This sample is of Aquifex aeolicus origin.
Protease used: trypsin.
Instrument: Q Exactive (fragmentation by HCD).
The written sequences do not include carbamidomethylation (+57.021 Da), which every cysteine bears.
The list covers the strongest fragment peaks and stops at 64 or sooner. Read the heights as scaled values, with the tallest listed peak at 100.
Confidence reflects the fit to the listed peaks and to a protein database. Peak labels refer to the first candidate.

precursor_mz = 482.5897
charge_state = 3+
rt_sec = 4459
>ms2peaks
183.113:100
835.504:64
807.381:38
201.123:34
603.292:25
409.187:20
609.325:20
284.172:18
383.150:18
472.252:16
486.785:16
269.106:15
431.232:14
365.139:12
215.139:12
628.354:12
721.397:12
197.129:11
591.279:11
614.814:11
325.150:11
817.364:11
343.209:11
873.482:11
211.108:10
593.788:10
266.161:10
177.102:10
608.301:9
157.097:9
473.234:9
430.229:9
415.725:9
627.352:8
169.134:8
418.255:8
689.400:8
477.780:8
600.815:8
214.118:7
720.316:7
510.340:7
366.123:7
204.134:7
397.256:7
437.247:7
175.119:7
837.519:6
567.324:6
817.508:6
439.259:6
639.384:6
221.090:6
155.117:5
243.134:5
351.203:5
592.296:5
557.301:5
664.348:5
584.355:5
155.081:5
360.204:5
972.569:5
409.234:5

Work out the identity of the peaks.
m/z 201.123: a2
m/z 211.108: b2-H2O
m/z 266.161: y2-H2O
m/z 284.172: y2
m/z 325.150: b3-H2O
m/z 383.150: internal NMH
m/z 397.256: y3
m/z 418.255: y7++
m/z 439.259: internal PVEL
m/z 477.780: y8-H2O++
m/z 486.785: y8++
m/z 510.340: y4
m/z 600.815: y10-NH3++
m/z 609.325: y10++
m/z 639.384: y5
m/z 689.400: internal PVELLH
m/z 807.381: b7
m/z 835.504: y7
m/z 972.569: y8

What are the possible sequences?
EVNMHPVELLHK, probability 99%

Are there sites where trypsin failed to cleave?
Count: 0.

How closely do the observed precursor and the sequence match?
The theoretical value, m/z 482.5905, yields a relative error of -1.7 ppm.